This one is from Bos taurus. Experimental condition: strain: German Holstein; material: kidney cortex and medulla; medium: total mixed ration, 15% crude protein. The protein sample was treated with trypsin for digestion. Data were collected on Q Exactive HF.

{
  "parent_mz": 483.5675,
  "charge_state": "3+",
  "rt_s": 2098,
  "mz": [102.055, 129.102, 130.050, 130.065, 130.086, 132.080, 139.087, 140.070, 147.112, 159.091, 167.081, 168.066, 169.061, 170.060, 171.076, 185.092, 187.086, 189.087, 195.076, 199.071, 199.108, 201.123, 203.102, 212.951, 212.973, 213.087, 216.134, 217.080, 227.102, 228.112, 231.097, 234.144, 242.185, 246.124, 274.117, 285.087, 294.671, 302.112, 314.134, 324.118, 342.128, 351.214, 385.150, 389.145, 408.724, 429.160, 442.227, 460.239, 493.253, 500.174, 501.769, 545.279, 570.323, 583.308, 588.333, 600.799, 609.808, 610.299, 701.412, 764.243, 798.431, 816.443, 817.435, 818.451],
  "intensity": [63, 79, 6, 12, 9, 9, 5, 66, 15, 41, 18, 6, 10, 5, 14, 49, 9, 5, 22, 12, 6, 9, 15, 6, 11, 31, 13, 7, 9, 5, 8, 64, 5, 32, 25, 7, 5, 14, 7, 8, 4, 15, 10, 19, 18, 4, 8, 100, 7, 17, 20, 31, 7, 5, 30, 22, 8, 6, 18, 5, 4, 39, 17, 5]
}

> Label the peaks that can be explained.
- y(1), 147.112
- y(2), 234.144
- y(4), 460.239
- y(5), 588.333
- y(5)^2+, 294.671
- y(6), 701.412
- y(6)^2+, 351.214
- y(7), 816.443
- y(7)^2+, 408.724
- y(8)^2+, 501.769
- y(9)^2+, 545.279
- y(10)^2+, 609.808
- b(2), 231.097
- y(1)-18, 129.102
- y(1)-17, 130.086
- y(2)-18, 216.134
- y(4)-18, 442.227
- y(5)-18, 570.323
- y(7)-18, 798.431
- y(8)-17^2+, 493.253
- y(10)-18^2+, 600.799
- b(2)-18, 213.087
- b(3)-18, 342.128
- b(4)-18, 429.160
- a(1), 102.055
- a(2), 203.102
- internal ES-28, 189.087
- internal ES-18, 199.071
- internal PE-28, 199.108
- internal ES, 217.080
- internal PE, 227.102
- internal IK, 242.185
- internal SW-28, 246.124
- internal SW, 274.117
- internal WD, 302.112
- internal PES, 314.134
- internal SWD, 389.145
- imm. W, 159.091

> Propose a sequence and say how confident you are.
ETESWDIKPESK [almost certain]

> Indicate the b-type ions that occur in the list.
b2.